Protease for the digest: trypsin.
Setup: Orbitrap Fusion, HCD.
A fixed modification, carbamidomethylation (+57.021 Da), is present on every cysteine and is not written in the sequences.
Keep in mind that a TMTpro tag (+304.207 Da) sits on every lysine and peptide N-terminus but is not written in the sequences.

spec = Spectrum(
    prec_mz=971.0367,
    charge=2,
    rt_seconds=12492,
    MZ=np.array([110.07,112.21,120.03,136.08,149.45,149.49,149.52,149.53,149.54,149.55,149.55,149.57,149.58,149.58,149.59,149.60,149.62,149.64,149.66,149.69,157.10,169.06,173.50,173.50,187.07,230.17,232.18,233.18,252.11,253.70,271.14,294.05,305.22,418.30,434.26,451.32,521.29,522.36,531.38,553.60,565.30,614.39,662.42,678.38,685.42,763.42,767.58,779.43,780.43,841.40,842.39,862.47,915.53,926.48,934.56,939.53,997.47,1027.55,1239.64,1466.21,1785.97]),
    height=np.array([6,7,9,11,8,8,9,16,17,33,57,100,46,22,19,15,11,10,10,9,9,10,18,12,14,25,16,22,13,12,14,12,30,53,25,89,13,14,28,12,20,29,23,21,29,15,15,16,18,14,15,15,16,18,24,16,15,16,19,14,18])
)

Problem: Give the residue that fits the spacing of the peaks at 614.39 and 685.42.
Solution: Taking the difference yields 71.03, in agreement with alanine (A), residue mass 71.04.

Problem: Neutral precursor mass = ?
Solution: That works out to 1940.059 Da: (m/z − 1.00728) × 2.

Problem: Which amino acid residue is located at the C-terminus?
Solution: That is lysine (K).

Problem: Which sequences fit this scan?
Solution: {"EMLTTFGTAAYK": "very strong, 99%"}

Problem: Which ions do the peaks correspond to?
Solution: 451.32 is y_1 | 614.39 is y_2 | 685.42 is y_3 | 434.26 is b_1 | 565.30 is b_2 | 678.38 is b_3 | 779.43 is b_4 | 1027.55 is b_6 | 862.47 is b_5-H2O | 136.08 is imm(Y) | 305.22 is tag ion

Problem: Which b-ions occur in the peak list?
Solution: b1, b2, b3, b4 and b6.

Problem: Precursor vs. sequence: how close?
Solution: Against the calculated m/z of 971.0360, the error is +0.7 ppm.

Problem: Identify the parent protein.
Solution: E3 ubiquitin-protein ligase UBR2 (Ubr2, Q6WKZ8), residues 1303 to 1314.

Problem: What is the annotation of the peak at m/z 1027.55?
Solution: The m/z 1027.55 peak is b_6, meaning the first 6 residues (EMLTTF), charge 1+.